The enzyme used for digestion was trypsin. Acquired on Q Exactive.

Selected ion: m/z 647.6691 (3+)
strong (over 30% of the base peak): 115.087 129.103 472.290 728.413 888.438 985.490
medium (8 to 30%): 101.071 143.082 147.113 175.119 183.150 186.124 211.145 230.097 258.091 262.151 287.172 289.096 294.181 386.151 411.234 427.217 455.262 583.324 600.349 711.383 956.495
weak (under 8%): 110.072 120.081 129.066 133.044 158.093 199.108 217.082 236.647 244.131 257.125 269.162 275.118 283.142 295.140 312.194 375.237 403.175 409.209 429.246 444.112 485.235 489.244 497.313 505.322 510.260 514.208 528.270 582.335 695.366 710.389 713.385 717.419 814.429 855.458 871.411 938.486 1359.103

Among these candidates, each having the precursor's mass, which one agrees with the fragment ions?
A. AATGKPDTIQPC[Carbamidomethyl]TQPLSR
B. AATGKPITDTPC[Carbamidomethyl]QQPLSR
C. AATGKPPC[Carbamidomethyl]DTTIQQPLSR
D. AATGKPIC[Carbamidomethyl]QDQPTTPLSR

Answer: B
Matched b and y ions: 10 for A, 14 for B, 10 for C and 9 for D.

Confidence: 0.99
Annotated peaks: 101.071 -> immonium Q; 115.087 -> a2; 133.044 -> immonium C(cam); 143.082 -> b2; 158.093 -> y1-NH3; 175.119 -> y1; 183.150 -> int(PI-CO); 186.124 -> int(GK); 199.108 -> int(TP); 211.145 -> int(PI); 217.082 -> int(TD); 230.097 -> int(PC[Carbamidomethyl]-CO); 236.647 -> y4^2; 244.131 -> b3; 257.125 -> int(QQ); 258.091 -> int(PC[Carbamidomethyl]); 262.151 -> y2; 269.162 -> int(TGK-H2O); 283.142 -> b4-H2O; 287.172 -> int(TGK); 289.096 -> int(C[Carbamidomethyl]Q); 294.181 -> int(PIT-H2O); 312.194 -> int(PIT); 375.237 -> y3; 386.151 -> int(PC[Carbamidomethyl]Q); 411.234 -> b5-H2O; 427.217 -> int(PITD); 429.246 -> b5; 455.262 -> y4-NH3; 472.290 -> y4; 514.208 -> int(PC[Carbamidomethyl]QQ); 528.270 -> int(PITDT); 582.335 -> y5-H2O; 583.324 -> y5-NH3; 600.349 -> y5; 710.389 -> y6-H2O; 711.383 -> y6-NH3; 728.413 -> y6; 855.458 -> b9; 871.411 -> y7-NH3; 888.438 -> y7; 938.486 -> b10-H2O; 956.495 -> b10; 985.490 -> y8